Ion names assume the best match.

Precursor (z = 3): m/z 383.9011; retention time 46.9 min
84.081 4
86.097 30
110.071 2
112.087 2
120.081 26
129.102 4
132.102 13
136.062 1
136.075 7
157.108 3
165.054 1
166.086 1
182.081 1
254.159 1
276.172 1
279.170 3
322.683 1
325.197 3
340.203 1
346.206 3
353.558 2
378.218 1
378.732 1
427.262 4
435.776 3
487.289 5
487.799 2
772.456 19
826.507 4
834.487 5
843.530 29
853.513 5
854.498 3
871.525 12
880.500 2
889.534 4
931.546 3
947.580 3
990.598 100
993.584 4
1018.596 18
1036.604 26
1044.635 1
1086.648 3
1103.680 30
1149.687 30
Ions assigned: {"y1 +L": 132.102, "y2 +F": 279.170, "y8": 993.584, "b2 +RP": 254.159, "b3 +A": 325.197, "b5++ +YR": 322.683, "b6 +K": 772.456, "b7 +V": 871.525, "b8 +F": 1018.596, "b7-H2O": 853.513, "b7-NH3": 854.498, "b7-H2O++": 427.262, "a7": 843.530, "a8": 990.598, "p": 1149.687, "imm(K-NH3)": 84.081, "imm(L/I)": 86.097, "imm(R-NH3)": 112.087, "imm(F)": 120.081, "imm(Y)": 136.075}
Possible peptides:
1) RPAYRKVFL: 0.99
PTMs: none | Formula: C55H88N16O11 | Precursor error: -0.3 ppm | Matched intensity: 73% | Backbone bonds with an ion: 7 of 8 | Protein match: Sterol regulatory element-binding protein 2 (SREBF2, Q12772) | Residues: 1026-1034 | Protein's organism: Homo sapiens | Residues whose order the peaks leave open: Y4-R5

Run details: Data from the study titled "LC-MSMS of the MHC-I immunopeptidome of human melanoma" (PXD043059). This sample is of Homo sapiens origin. Experimental condition: extract: MHC class I immunoprecipitated peptides. The peptides were analyzed without enzymatic digestion. These spectra were measured on orbitrap.